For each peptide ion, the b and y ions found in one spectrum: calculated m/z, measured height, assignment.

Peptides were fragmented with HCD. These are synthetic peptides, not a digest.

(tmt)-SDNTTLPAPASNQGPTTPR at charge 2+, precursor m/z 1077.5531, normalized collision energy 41
175.12 / 6 y1
272.17 / 17 y2
317.20 / 13 b1
373.22 / 5 y3
432.23 / 58 b2
546.27 / 32 b3
563.29 / 2 y11++
571.32 / 9 y5
628.34 / 16 y6
647.32 / 50 b4
748.37 / 76 b5
756.40 / 8 y7
861.45 / 44 b6
870.44 / 6 y8
957.47 / 10 y9
958.50 / 8 b7
1028.51 / 6 y10
1029.54 / 20 b8
1125.56 / 31 y11
1126.59 / 4 b9
1196.60 / 9 y12
1197.63 / 4 b10
1293.65 / 100 y13
1406.74 / 16 y14
1507.79 / 10 y15
1608.83 / 4 y16
1722.88 / 10 y17
1979.99 / 1 b18

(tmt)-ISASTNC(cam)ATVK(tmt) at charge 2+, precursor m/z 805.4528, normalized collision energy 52
343.25 / 100 b1
376.28 / 60 y1
430.29 / 85 b2
475.34 / 15 y2
501.32 / 41 b3
576.39 / 8 y3
588.36 / 28 b4
647.43 / 4 y4
689.40 / 10 b5
803.45 / 9 b6
963.48 / 3 b7

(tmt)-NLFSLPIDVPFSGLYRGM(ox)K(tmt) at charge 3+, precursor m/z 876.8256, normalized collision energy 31
344.21 / 26 b1
376.28 / 8 y1
457.30 / 34 b2
535.30 / 2 y7++
578.82 / 1 y8++
580.33 / 5 y3
604.37 / 29 b3
691.40 / 34 b4
700.88 / 26 y10++
750.42 / 100 y11++
804.48 / 80 b5
807.93 / 3 y12++
864.47 / 2 y13++
913.00 / 50 y14++
969.54 / 8 y15++
1013.06 / 15 y16++
1014.62 / 6 b7
1025.07 / 3 b16++
1069.60 / 2 y7
1086.59 / 16 y17++
1127.10 / 2 b18++
1129.65 / 76 b8
1143.13 / 6 y18++
1156.63 / 2 y8
1228.71 / 22 b9
1303.70 / 1 y9
1400.76 / 14 y10
1499.82 / 2 y11
1824.99 / 1 y14

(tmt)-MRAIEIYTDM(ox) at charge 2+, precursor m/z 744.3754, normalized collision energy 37
166.05 / 35 y1
281.08 / 26 y2
361.21 / 5 b1
382.13 / 5 y3
415.74 / 95 b5++
472.28 / 35 b6++
517.31 / 7 b2
545.19 / 2 y4
553.82 / 42 b7++
588.35 / 6 b3
604.34 / 19 b8++
661.85 / 81 b9++
701.43 / 7 b4
830.48 / 100 b5
943.56 / 44 b6
1106.62 / 21 b7
1207.67 / 7 b8
1322.70 / 16 b9

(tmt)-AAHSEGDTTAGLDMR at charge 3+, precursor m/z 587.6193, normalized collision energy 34
175.12 / 8 y1
255.16 / 41 b3++
298.67 / 35 b4++
301.21 / 5 b1
306.16 / 100 y2
363.19 / 26 b5++
372.24 / 34 b2
382.19 / 1 y7++
391.70 / 18 b6++
421.19 / 6 y3
449.22 / 69 b7++
499.74 / 15 b8++
509.30 / 30 b3
534.27 / 4 y4
550.26 / 6 b9++
585.78 / 3 b10++
591.29 / 32 y5
596.34 / 5 b4
614.29 / 5 b11++
662.33 / 32 y6
725.38 / 3 b5
728.35 / 4 b13++
763.38 / 21 y7
782.40 / 2 b6
864.42 / 15 y8
897.43 / 5 b7
979.45 / 5 y9
1036.47 / 15 y10
1165.52 / 4 y11
1252.55 / 3 y12

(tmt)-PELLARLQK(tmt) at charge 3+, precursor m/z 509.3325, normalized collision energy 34
309.21 / 12 y3++
376.28 / 100 y1
455.29 / 50 b6++
456.27 / 75 b2
504.33 / 100 y2
535.87 / 75 y7++
569.35 / 75 b3
575.86 / 12 b8++
617.42 / 62 y3
682.43 / 62 b4
753.47 / 12 b5